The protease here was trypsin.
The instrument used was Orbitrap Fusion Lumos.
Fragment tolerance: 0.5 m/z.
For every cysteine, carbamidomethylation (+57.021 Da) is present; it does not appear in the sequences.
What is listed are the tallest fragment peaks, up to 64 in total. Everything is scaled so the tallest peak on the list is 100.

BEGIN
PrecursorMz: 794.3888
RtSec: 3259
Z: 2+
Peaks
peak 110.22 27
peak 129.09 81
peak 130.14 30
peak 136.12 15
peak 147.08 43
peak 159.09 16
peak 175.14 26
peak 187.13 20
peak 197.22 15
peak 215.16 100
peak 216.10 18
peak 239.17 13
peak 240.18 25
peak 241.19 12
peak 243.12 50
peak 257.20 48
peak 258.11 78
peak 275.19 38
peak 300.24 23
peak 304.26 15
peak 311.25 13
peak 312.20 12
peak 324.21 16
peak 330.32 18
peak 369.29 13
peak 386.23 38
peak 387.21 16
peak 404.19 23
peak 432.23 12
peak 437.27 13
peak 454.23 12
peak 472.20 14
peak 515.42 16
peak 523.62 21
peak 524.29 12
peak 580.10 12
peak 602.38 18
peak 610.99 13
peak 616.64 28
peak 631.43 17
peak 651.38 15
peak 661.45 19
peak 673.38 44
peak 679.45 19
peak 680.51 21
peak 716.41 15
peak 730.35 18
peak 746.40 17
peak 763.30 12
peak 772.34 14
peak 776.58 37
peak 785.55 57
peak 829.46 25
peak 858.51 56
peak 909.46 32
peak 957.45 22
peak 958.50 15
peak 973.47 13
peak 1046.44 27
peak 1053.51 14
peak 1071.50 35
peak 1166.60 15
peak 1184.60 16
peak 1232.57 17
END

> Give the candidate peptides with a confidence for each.
  EILGEHYDNIEQK (99%)

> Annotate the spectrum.
ion	m/z
a2	215.16
y1-H2O	129.09
y2-NH3	258.11
p-H2O²⁺	785.55
b2	243.12
y2-H2O	257.20
y11²⁺	673.38
y1	147.08
y2	275.19
y3-H2O	386.23
b9	1071.50
y7	909.46
immonium H	110.22
y8	1046.44
y3	404.19
b8	957.45
b6	679.45
y6	746.40
y10	1232.57
y5	631.43
b10	1184.60
b10-H2O	1166.60
a6	651.38
immonium Y	136.12
b8 M+1	958.50
b9-H2O	1053.51
b5-H2O	524.29

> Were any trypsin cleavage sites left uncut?
Zero.

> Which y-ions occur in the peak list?
y1, y2, y3, y5, y6, y7, y8, y10 and y11.

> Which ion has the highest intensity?
m/z 215.16 = a2; the first 2 residues (EI), charge 1+, minus CO.